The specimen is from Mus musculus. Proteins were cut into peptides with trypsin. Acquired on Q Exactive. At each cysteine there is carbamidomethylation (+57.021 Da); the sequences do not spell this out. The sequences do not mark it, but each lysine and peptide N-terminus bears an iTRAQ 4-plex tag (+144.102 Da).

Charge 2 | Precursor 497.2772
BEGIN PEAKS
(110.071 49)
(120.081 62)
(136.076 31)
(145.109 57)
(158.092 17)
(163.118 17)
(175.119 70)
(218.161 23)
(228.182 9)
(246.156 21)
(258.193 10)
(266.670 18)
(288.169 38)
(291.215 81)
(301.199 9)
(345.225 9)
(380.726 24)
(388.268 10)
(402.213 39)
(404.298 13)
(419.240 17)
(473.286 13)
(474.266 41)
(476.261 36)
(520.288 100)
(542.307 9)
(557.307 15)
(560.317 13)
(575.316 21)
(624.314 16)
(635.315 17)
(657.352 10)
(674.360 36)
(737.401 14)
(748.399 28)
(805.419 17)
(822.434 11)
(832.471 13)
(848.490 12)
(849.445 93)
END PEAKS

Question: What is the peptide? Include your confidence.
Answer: TLDTPFR
Match probability: 99%

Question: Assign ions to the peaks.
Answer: y1 +R = 175.12, y3 +PF = 419.24, y4 +T = 520.29, y5 +D = 635.32, y6 +L = 748.40, b1 +T = 246.16, b3 +LD = 474.27, b4 +T = 575.32, y1-17 = 158.09, y3-17 = 402.21, b4-18 = 557.31, a1 = 218.16, F immonium = 120.08, cleaved tag = 145.11

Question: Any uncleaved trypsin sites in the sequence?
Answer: None present.

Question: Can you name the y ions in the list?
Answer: y1, y3, y4, y5 and y6.

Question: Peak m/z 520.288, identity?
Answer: Assignment for m/z 520.288: y4, i.e. the last 4 residues (TPFR), charge 1+.

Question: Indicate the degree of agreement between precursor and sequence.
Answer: Theory gives m/z 497.2779; the error is then -1.4 ppm.